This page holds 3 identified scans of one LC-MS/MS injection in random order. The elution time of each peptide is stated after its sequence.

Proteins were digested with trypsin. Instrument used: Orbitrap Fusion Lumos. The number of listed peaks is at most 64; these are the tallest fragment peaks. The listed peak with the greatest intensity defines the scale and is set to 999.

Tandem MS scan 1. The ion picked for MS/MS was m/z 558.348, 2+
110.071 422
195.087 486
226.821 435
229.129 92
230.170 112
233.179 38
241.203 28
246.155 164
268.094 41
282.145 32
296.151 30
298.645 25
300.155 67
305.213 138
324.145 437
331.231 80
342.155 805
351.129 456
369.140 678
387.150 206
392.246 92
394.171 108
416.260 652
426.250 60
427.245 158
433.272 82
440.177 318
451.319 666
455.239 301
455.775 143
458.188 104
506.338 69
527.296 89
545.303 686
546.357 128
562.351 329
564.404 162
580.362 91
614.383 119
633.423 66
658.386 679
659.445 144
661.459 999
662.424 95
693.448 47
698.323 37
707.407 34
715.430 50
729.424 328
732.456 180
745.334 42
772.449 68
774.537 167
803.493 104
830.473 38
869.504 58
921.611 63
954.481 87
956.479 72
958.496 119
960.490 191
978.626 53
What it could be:
1. HGFLPLK(tmtpro) (prob. 99%)
Fragment matches: y_1 = 451.319; y_2 = 564.404; y_3 = 661.459; y_4 = 774.537; y_5 = 921.611; y_6 = 978.626; b_2 = 195.087; b_3 = 342.155; b_4 = 455.239; b_3-H2O = 324.145; a_4 = 427.245; imm(H) = 110.071; cleaved tag = 305.213
RT (min): 60.5

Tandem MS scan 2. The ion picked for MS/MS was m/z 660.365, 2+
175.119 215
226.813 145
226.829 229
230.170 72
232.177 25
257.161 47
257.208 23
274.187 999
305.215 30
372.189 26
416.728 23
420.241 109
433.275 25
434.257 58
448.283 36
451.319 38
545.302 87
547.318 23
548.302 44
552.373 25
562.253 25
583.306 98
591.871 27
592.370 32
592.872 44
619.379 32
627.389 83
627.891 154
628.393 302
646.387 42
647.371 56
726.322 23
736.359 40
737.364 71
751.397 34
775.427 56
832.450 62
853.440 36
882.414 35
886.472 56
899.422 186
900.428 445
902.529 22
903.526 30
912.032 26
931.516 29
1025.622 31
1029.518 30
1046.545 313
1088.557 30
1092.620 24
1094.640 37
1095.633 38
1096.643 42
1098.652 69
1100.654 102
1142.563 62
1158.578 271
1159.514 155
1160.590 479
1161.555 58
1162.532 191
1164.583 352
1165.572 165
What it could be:
1. (tmtpro)-Q(deam)NVQGVDVR (prob. 95%)
Fragment matches: y_1 = 175.119; y_2 = 274.187; y_5 = 545.302; y_8 = 886.472; b_1 = 434.257; b_2 = 548.302; b_3 = 647.371; b_4 = 775.427; b_5 = 832.450; b_6 = 931.516; b_7 = 1046.545; y_2-NH3 = 257.161; y_3-NH3 = 372.189; b_7-NH3 = 1029.518; a_3 = 619.379; a_6 = 903.526; cleaved tag = 305.215
RT (min): 40.4

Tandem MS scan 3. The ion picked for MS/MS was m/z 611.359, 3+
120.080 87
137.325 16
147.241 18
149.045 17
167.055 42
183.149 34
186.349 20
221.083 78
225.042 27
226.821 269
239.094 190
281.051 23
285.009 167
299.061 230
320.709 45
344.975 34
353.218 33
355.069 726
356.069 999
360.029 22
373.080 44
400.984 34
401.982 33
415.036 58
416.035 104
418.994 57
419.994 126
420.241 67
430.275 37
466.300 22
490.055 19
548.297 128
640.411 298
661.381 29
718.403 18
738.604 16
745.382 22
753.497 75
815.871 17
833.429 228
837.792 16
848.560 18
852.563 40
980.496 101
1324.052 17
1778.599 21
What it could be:
1. (tmtpro)-N(deam)QLGDFVLPIAAIR (prob. 98%)
Fragment matches: y_4 = 430.275; y_6 = 640.411; y_6^2+ = 320.709; y_7 = 753.497; y_8 = 852.563; b_1 = 420.241; b_2 = 548.297; b_3 = 661.381; b_4 = 718.403; b_5 = 833.429; b_6 = 980.496; PIAA internal = 353.218; PIAAI internal = 466.300; imm(F) = 120.080
RT (min): 90.2